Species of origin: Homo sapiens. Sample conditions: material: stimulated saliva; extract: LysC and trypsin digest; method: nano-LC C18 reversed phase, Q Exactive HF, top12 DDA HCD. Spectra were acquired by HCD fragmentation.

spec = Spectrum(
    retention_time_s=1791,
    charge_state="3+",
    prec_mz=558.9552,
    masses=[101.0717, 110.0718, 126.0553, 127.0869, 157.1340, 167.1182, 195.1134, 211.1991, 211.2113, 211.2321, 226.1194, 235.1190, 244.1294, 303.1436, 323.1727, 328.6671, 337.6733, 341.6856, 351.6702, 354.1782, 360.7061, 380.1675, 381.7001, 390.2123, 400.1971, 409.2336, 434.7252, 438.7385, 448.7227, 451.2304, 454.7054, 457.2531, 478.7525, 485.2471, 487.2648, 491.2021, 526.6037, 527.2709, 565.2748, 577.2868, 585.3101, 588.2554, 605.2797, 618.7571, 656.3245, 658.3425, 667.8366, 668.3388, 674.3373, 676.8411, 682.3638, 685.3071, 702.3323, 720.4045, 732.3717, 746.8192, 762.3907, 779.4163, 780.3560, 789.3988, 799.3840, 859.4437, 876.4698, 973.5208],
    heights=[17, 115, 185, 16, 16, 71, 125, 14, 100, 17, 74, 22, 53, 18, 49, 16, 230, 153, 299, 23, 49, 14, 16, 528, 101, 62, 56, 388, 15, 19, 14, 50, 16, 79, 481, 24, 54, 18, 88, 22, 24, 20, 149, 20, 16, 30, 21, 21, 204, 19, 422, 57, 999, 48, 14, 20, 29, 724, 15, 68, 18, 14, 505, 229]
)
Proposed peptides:
  PRPGFFPPPPHSEGR - toss-up, 60%
  other - toss-up, 40%
Ions assigned:
- immonium H, 110.0718
- y14 2+, 789.3988
- y14 3+, 526.6037